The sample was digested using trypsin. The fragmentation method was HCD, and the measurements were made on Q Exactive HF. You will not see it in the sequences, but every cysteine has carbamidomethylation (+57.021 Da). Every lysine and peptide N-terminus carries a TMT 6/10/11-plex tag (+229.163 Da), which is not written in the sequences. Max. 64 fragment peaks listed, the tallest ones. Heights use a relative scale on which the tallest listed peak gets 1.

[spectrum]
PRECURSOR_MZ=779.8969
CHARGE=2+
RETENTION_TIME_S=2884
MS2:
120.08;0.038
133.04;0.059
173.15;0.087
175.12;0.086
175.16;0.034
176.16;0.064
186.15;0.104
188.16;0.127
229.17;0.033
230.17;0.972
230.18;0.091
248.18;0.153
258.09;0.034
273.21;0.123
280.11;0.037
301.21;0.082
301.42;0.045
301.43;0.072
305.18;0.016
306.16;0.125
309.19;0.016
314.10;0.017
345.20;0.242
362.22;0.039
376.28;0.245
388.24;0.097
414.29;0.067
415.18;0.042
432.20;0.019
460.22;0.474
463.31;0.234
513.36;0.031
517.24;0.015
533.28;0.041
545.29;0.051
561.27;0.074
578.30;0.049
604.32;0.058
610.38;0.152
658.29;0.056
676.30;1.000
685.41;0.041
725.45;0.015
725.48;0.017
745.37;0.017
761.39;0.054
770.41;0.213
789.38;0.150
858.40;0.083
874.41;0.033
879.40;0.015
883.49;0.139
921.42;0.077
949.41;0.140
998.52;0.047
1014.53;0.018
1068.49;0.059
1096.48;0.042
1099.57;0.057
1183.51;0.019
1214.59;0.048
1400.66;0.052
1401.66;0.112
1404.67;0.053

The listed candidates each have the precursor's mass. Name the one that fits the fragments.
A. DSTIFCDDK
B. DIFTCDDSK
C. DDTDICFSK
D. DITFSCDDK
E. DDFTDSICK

Answer: C (DDTDICFSK).

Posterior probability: 0.99
Peak assignments: 376.28 y1, 463.31 y2, 610.38 y3, 770.41 y4, 883.49 y5, 998.52 y6, 1099.57 y7, 1214.59 y8, 345.20 b1, 460.22 b2, 561.27 b3, 676.30 b4, 789.38 b5, 949.41 b6, 1096.48 b7, 1183.51 b8, 658.29 b4-H2O, 533.28 a3, 761.39 a5, 921.42 a6, 1068.49 a7, 120.08 immonium F, 133.04 immonium C(cam), 230.17 whole tag
Another precursor seems to contribute: ALVGDEAELPCR, charge 2, m/z 779.91; its peaks: 175.12 y1, 414.29 b2, 432.20 y3, 513.36 b3, 545.29 y4, 685.41 b5, 745.37 y6, 874.41 y7, 1014.53 b8